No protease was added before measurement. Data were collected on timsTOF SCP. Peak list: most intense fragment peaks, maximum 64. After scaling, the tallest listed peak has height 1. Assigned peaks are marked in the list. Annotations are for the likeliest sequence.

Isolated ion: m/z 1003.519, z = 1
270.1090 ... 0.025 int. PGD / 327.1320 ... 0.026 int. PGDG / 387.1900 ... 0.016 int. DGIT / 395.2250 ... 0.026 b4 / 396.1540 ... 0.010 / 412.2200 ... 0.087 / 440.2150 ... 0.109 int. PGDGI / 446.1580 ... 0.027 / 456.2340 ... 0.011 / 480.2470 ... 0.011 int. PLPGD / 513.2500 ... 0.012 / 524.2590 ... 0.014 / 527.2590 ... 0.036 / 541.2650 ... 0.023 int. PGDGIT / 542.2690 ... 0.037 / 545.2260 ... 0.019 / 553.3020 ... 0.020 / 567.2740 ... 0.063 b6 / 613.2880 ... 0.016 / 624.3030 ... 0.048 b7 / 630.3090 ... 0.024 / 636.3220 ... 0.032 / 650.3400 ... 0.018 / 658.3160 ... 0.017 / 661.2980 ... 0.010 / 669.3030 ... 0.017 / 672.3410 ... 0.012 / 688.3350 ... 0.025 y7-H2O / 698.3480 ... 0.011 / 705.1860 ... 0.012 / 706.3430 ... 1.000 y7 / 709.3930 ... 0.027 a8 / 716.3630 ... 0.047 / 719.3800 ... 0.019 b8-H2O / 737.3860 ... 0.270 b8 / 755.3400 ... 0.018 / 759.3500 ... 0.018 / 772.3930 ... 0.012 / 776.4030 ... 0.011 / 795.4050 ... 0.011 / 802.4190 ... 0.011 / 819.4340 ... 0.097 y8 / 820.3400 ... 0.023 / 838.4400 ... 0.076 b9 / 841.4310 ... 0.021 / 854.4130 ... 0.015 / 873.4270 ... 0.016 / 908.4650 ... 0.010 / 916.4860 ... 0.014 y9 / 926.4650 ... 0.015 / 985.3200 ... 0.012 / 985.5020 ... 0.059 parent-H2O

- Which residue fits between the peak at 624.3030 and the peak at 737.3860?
  The gap amounts to 113.0830; the matching residue is leucine or isoleucine (L/I) at residue mass 113.0841.

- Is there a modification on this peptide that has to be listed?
  No, none to report.

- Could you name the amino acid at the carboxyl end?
  F, that is, phenylalanine.

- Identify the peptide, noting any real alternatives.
  SPLPGDGITF (99%)

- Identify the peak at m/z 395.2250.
  The annotation at m/z 395.2250 is b4, which stands for the first 4 residues (SPLP), charge 1+.

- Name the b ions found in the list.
  b4, b6, b7, b8 and b9.

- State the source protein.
  Probable palmitoyltransferase ZDHHC24 (ZDHHC24, Q6UX98), residues 264 to 273.

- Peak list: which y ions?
  y7, y8 and y9.